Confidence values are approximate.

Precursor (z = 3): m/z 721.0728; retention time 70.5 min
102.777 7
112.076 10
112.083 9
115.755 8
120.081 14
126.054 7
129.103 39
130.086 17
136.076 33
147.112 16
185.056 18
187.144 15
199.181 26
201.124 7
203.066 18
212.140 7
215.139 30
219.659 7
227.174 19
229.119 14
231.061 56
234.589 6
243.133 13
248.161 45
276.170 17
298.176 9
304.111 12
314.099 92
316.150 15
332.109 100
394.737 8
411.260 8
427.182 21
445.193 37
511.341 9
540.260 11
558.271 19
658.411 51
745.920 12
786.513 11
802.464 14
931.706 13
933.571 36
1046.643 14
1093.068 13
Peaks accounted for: 147.112 y1 +K, 248.161 y2 +T, 658.411 y6, 786.513 y7 +K, 933.571 y8 +F, 1046.643 y9 +I, 745.920 y13^2, 802.464 y14^2 +L, 231.061 b2 +DD, 332.109 b3 +T, 445.193 b4 +L, 558.271 b5 +L, 129.103 y1-H2O, 130.086 y1-NH3, 314.099 b3-H2O, 427.182 b4-H2O, 540.260 b5-H2O, 203.066 a2, 304.111 a3, 187.144 int. TL-CO, 199.181 int. LL-CO, 201.124 int. SI, 215.139 int. TL, 227.174 int. LL, 229.119 int. DL, 243.133 int. LE, 276.170 int. FK, 298.176 int. PSI, 316.150 int. SDL, 411.260 int. PSII, 120.081 immonium F
Sequence: DDTLLLESDLIFKPSIITK - 99%
Molecular formula: C99H165N21O32
Intensity explained: 84%
Bond coverage: 11 of 18
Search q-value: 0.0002
Source protein: Aminotransferase (TPE_1960, S6A8U4)
Position in protein: 124-142

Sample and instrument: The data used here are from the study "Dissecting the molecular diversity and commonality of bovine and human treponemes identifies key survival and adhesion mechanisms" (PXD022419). Sample conditions: organism: Treponema pedis; material: cell pellet. The sample was digested using trypsin. The measurements were made on Q Exactive.